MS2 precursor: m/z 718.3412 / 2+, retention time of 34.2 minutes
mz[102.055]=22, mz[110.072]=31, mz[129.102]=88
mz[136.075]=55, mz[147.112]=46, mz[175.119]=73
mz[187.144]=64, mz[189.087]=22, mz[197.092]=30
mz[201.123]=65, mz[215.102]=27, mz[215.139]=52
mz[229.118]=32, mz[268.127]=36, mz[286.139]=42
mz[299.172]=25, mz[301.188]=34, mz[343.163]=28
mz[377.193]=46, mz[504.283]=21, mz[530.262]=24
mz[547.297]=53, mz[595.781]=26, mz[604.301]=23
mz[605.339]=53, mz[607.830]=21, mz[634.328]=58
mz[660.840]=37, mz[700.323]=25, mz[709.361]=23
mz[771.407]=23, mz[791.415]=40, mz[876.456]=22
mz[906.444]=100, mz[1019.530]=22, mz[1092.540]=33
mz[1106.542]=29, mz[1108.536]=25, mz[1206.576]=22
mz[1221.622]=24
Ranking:
1. EAESLDWTK[+114.0429]SR - 99%
Molecular formula: C60H94N18O23; Monoisotopic mass: 1434.6739 Da; Matched intensity: 24%; Bonds covered: 7 of 10; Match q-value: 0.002; Observed mass: 1434.668 Da
Ion assignments:
mz[102.055]=22 <a1>, mz[110.072]=31 <?>, mz[129.102]=88 <?>
mz[136.075]=55 <?>, mz[147.112]=46 <?>, mz[175.119]=73 <y1>
mz[187.144]=64 <?>, mz[189.087]=22 <?>, mz[197.092]=30 <?>
mz[201.123]=65 <?>, mz[215.102]=27 <?>, mz[215.139]=52 <?>
mz[229.118]=32 <?>, mz[268.127]=36 <?>, mz[286.139]=42 <?>
mz[299.172]=25 <?>, mz[301.188]=34 <?>, mz[343.163]=28 <?>
mz[377.193]=46 <?>, mz[504.283]=21 <y3>, mz[530.262]=24 <?>
mz[547.297]=53 <?>, mz[595.781]=26 <?>, mz[604.301]=23 <?>
mz[605.339]=53 <y4>, mz[607.830]=21 <?>, mz[634.328]=58 <?>
mz[660.840]=37 <?>, mz[700.323]=25 <?>, mz[709.361]=23 <?>
mz[771.407]=23 <?>, mz[791.415]=40 <y5>, mz[876.456]=22 <?>
mz[906.444]=100 <y6>, mz[1019.530]=22 <y7>, mz[1092.540]=33 <?>
mz[1106.542]=29 <y8>, mz[1108.536]=25 <?>, mz[1206.576]=22 <?>
mz[1221.622]=24 <?>

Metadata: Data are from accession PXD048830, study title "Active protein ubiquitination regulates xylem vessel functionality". The specimen is from Arabidopsis thaliana. Sample details: material: seedling; treatment: dexamethasone (DEX); dose: 10 uM; time: 6 h; medium: Murashige and Skoog medium; extract: ubiquitin remnant (K-ε-GG) peptide immunoprecipitation. Digest: trypsin. Acquisition details: instrument Q Exactive Plus, fragmentation HCD.